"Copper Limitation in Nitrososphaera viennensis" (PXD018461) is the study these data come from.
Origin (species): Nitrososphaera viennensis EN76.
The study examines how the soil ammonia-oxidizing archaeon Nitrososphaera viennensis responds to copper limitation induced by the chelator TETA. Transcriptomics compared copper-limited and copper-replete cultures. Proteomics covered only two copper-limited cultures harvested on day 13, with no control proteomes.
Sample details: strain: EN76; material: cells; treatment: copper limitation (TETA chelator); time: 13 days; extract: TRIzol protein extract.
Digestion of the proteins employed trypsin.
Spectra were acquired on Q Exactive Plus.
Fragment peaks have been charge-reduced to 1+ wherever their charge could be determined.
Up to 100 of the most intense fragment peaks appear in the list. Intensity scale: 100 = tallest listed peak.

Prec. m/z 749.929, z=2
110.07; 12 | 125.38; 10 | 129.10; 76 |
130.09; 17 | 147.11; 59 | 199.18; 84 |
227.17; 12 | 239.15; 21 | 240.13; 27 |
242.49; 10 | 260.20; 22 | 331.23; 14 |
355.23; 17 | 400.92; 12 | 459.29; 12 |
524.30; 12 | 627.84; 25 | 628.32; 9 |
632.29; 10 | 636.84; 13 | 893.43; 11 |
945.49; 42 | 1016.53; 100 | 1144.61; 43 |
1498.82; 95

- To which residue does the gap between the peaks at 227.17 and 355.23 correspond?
  The two peaks differ by 128.06; this matches glutamine (Q), residue mass 128.06.

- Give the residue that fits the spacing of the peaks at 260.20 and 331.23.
  The gap is 71.03, which matches alanine (A), residue mass 71.04.

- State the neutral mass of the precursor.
  It is 1497.843 Da, since (m/z − 1.00728) × 2 gives that value.

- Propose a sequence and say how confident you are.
  LLQKADEELQALK
Estimated confidence: firm

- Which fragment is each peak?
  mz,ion
147.11,y1+
260.20,y2+
331.23,y3+
459.29,y4+
945.49,y8+
1016.53,y9+
1144.61,y10+
636.84,y11++
227.17,b2+
355.23,b3+
129.10,y1-H2O+
130.09,y1-NH3+
627.84,y11-H2O++
628.32,y11-NH3++
199.18,a2+

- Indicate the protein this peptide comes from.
  Rad50/SbcC-type AAA domain-containing protein (NVIE_009080, A0A060HHU9), residues 866 to 878.

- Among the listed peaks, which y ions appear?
  y1, y2, y3, y4, y8, y9, y10 and y11.

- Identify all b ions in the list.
  b2 and b3.

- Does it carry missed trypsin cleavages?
  1 missed, following K4.